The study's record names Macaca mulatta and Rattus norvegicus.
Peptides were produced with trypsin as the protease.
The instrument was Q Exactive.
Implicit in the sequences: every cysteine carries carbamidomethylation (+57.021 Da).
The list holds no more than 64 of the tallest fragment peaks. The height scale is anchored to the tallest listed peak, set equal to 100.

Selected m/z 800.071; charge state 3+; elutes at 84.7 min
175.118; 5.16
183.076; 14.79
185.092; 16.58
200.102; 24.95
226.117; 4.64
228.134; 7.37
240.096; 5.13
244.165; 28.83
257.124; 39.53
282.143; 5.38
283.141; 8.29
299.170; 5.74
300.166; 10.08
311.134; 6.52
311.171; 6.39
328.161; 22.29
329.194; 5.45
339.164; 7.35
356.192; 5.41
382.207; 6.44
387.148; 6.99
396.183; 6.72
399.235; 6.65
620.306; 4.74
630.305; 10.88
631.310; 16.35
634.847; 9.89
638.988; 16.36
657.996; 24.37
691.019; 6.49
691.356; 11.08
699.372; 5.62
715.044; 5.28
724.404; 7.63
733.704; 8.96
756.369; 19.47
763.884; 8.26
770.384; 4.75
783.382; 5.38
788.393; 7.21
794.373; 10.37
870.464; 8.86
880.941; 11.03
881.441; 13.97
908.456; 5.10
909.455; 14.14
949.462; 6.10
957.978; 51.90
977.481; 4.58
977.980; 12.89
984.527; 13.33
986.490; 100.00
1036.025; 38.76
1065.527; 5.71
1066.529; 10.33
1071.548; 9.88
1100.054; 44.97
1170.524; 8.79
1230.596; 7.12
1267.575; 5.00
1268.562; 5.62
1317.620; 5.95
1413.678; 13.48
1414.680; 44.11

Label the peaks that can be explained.
y1 175.118
b2-NH3 183.076
b2 200.102
int. PQ 226.117
int. GAV 228.134
b3-NH3 240.096
b3 257.124
int. PQG 283.141
int. QGL 299.170
a4 300.166
b4-NH3 311.134
int. VGPG 311.171
b4 328.161
y3 329.194
int. QGAV 356.192
int. EEQ 387.148
b8-H2O 620.306
y11(2+) 634.847
y12(2+) 699.372
y7 724.404
y21(3+) 733.704
b15(2+) 756.369
y13(2+) 763.884
y15(2+) 880.941
y15(2+) 13C 881.441
y16(2+) 909.455
y17-NH3(2+) 949.462
y17(2+) 957.978
y18-H2O(2+) 977.481
y18-NH3(2+) 977.980
y9 984.527
y18(2+) 986.490
y19(2+) 1036.025
y20(2+) 1071.548
y21(2+) 1100.054
b14 1414.680

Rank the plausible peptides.
#1 AQGAVGPGPHEEQRPYPQGLPGR, 0.99